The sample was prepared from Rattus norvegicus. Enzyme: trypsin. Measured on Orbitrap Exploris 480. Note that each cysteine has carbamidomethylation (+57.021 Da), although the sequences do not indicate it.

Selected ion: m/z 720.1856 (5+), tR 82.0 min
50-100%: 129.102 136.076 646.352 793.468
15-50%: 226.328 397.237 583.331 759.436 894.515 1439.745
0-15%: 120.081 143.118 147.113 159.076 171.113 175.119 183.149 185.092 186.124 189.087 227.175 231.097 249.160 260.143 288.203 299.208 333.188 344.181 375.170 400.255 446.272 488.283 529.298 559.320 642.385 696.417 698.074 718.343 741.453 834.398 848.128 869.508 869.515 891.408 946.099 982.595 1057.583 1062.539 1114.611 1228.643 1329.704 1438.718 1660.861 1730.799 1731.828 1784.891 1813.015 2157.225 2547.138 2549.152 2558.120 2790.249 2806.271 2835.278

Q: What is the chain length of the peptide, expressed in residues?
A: Its length is 33 residues.

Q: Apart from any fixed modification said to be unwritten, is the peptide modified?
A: No reportable modification.

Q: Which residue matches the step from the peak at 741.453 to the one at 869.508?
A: The residue matching the gap of 128.055 is glutamine (Q), residue mass 128.059.

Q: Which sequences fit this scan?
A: LGKTEIVQLLLQHMAHPDAATTNGYTPLHISAR, 99%

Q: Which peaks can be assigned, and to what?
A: {"y1": 175.119, "y3": 333.188, "y4": 446.272, "y5": 583.331, "y6": 696.417, "y7": 793.468, "y7 2+": 397.237, "y8": 894.515, "y9": 1057.583, "y10": 1114.611, "y11": 1228.643, "y17": 1784.891, "b2": 171.113, "b3": 299.208, "b4": 400.255, "b5": 529.298, "b6": 642.385, "b7": 741.453, "b8": 869.508, "b9": 982.595, "b15 3+": 559.320, "b16": 1813.015, "a2": 143.118, "int(SA)": 159.076, "int(GK)": 186.124, "int(LL)": 227.175, "int(TE)": 231.097, "int(TEI)": 344.181, "imm(Y)": 136.076}

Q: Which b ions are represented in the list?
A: b2, b3, b4, b5, b6, b7, b8, b9, b15 and b16.